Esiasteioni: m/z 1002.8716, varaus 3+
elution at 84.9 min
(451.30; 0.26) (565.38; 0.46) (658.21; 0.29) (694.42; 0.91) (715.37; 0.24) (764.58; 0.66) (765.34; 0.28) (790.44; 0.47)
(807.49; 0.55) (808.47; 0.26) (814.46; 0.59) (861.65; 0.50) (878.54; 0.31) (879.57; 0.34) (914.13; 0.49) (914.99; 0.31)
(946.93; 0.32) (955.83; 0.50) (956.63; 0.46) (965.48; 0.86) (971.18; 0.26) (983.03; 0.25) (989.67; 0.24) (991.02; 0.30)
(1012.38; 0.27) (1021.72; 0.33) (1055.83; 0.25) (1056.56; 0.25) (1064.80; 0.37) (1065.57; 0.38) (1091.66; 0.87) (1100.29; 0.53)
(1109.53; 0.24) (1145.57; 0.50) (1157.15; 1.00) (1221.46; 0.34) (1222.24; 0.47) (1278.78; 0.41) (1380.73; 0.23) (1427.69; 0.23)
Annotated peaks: 451.30 = y1 +K[TMTpro], 565.38 = y2 +N, 694.42 = y3 +E, 807.49 = y4 +L, 878.54 = y5 +A, 965.48 = y6 +S, 1109.53 = y18++, 790.44 = b4, 715.37 = b10++, 814.46 = b12++ +VV, 1021.72 = b16++, 1157.15 = b19++ +SAL, 1221.46 = b20++ +E, 1278.78 = b21++ +N, 1012.38 = b16-H2O++, 808.47 = y4 isotope
ID: [TMTpro]-LQEDTSAHQN[Deamidated]VVAETLSALENK[TMTpro] (confidence 50%); alternatively [TMTpro]-LQEDTSAHQ[Deamidated]NVVAETLSALENK[TMTpro] (confidence 40%)
The peaks do not settle the modification site.
Neutral mass: 3005.593 Da

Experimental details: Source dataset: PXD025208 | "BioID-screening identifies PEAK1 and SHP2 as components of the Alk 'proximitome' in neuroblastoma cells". The sample was taken from Homo sapiens. Proteolytic enzyme: trypsin. Instrument = Orbitrap Fusion Lumos; fragmentation = CID. MS2 resolution: low (0.5 m/z tolerance).